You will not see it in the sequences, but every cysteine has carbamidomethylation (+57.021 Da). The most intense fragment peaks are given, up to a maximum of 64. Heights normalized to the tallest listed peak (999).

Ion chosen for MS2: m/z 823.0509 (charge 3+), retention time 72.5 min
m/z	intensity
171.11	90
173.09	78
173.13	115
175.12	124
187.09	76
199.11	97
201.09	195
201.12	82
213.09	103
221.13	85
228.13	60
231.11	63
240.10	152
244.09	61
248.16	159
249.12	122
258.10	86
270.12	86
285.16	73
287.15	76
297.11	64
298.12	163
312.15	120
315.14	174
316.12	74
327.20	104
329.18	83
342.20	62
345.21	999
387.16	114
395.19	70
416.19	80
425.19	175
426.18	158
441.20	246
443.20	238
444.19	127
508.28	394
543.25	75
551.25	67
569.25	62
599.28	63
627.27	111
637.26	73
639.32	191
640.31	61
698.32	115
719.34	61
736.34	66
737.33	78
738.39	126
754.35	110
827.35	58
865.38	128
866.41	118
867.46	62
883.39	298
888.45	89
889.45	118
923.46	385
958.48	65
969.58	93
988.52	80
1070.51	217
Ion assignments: 248.16: y2 +TK | 345.21: y3 +P | 508.28: y4 +Y | 639.32: y5 +M | 738.39: y6 +V | 923.46: y9 +GGA | 1070.51: y10 +F | 315.14: b2 +QW | 443.20: b3 +Q | 754.35: b6 +PDV | 883.39: b7 +E | 327.20: y3-H2O | 298.12: b2-NH3 | 425.19: b3-H2O | 426.18: b3-NH3 | 637.26: b5-H2O | 736.34: b6-H2O | 737.33: b6-NH3 | 865.38: b7-H2O | 287.15: a2 | 171.11: internal AV | 173.09: internal AE-CO | 199.11: internal PT | 201.09: internal AE | 213.09: internal PD | 228.13: internal GAV | 231.11: internal VM | 285.16: internal GGAV | 312.15: internal PDV | 387.16: internal EWA | 441.20: internal PDVE | 698.32: internal PDVEWA
Top hit: QWQPDVEWAEQFGGAVMYPTK, probability 99%
Mass error: -0.2 ppm | Explained intensity: 67% | Cleavages seen: 11 of 20 | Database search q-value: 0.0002 | Observed mass: 2466.131 Da

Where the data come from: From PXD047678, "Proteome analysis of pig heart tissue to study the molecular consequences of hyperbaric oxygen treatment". This one is from Sus scrofa domesticus. Recorded for this sample: material: heart tissue (left ventricle); treatment: control (normobaric ventilation); extract: Triton X-100 insoluble pellet (myofilaments). The digesting enzyme was trypsin. Instrument: Q Exactive (fragmentation by HCD).